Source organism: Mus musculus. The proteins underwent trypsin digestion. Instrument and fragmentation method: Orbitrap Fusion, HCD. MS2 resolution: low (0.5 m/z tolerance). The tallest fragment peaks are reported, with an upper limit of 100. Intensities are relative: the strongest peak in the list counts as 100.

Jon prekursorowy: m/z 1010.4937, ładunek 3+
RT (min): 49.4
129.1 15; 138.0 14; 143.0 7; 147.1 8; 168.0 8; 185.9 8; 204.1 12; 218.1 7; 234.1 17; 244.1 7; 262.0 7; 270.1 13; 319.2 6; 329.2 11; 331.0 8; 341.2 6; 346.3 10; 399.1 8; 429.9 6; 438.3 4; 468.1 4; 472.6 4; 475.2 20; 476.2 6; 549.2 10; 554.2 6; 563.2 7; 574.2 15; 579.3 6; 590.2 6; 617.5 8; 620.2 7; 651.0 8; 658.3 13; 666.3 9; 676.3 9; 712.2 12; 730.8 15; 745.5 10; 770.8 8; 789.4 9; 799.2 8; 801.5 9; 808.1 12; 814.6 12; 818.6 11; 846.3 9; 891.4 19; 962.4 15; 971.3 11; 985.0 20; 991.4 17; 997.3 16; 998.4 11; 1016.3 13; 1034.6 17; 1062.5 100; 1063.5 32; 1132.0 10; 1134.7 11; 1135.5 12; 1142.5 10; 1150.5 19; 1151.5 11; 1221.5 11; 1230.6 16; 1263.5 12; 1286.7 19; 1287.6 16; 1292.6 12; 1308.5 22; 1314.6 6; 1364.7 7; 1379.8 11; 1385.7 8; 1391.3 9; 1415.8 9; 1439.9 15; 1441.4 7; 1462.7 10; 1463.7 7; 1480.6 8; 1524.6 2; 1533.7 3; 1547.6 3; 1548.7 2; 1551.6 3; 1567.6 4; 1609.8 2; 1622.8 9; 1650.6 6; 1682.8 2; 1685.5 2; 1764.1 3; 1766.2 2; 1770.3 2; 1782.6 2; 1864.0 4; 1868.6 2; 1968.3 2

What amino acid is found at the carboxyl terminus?
Lysine, i.e. K.

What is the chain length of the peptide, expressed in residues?
The peptide is 30 residues long.

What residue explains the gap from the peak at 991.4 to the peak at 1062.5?
The gap equals 71.1 and corresponds to alanine (A), which has a residue mass of 71.0.

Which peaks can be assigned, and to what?
147.1 → y1 +K
218.1 → y2 +A
346.3 → y3 +Q
475.2 → y4 +E
574.2 → y5 +V
891.4 → y8 +M[Oxidation]GL
1150.5 → y11 +GTT
1308.5 → y13 +AS
1480.6 → y15 +TA
1567.6 → y16 +S
985.0 → y20++
1263.5 → y25++
262.0 → b2 +NF
789.4 → b7
991.4 → b9 +TT
1062.5 → b10 +A
1230.6 → b12 +PA
666.3 → b13++ +T
1462.7 → b14 +M
1650.6 → b16 +ST
129.1 → y1-H2O
244.1 → b2-H2O
1142.5 → b11-NH3
1314.6 → b13-NH3
1134.7 → b23-H2O++
234.1 → a2
476.2 → y4 iso1
1063.5 → b10 iso1
1151.5 → y11 iso1
1463.7 → b14 iso1

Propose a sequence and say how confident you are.
NFSVGRQTTAPATMSTAASGTTM[Oxidation]GLVEQAK (0.95)

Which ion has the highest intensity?
That peak, m/z 1062.5, is b10: the first 10 residues (NFSVGRQTTA), charge 1+.